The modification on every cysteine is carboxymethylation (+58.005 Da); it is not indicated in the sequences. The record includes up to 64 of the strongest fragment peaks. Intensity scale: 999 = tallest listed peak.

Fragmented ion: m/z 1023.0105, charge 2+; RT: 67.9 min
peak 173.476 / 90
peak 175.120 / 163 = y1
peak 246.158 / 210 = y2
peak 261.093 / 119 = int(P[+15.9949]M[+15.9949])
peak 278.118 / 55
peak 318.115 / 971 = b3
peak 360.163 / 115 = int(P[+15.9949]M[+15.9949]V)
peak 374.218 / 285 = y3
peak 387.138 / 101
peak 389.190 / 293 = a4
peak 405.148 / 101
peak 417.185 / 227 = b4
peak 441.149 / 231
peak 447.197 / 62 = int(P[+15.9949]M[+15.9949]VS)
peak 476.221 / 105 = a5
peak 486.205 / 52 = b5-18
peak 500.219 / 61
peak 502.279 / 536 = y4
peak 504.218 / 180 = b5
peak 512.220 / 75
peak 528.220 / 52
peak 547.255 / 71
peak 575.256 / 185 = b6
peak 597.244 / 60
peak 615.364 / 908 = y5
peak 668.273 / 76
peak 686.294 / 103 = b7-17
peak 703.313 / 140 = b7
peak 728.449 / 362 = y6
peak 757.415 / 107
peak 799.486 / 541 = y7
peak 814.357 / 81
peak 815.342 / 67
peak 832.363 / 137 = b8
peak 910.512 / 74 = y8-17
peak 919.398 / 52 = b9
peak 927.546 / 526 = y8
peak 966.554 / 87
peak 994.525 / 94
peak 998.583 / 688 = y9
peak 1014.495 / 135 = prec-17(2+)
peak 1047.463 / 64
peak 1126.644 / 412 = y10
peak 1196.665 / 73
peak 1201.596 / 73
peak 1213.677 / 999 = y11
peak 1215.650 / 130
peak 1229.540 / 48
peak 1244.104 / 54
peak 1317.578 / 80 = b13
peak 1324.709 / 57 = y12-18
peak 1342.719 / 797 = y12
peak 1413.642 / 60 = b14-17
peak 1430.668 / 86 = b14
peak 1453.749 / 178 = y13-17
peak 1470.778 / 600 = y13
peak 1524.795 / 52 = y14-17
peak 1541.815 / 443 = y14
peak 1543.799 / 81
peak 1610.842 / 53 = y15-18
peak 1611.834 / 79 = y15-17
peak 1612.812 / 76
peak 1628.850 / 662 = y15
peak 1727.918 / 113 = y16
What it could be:
  GP[+15.9949]M[+15.9949]VSAQESQAQAILQQAR	likely, 75%
Observed mass: 2044.006 Da

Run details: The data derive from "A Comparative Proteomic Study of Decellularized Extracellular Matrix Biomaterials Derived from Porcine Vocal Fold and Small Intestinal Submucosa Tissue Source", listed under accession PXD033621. Derived from Sus scrofa. Vocal fold dECM made by NaCl lysis, nuclease and isopropanol washes, then cryomilling. Lysates run as a single stacking gel band, reduced with DTT, alkylated with iodoacetic acid, trypsin digested. Nano-LC C18 3 h gradient, Orbitrap Fusion, HCD top speed. Experimental condition: material: small intestinal submucosa; treatment: decellularized (commercial). Peptides were produced with trypsin as the protease. Acquired on Orbitrap Fusion.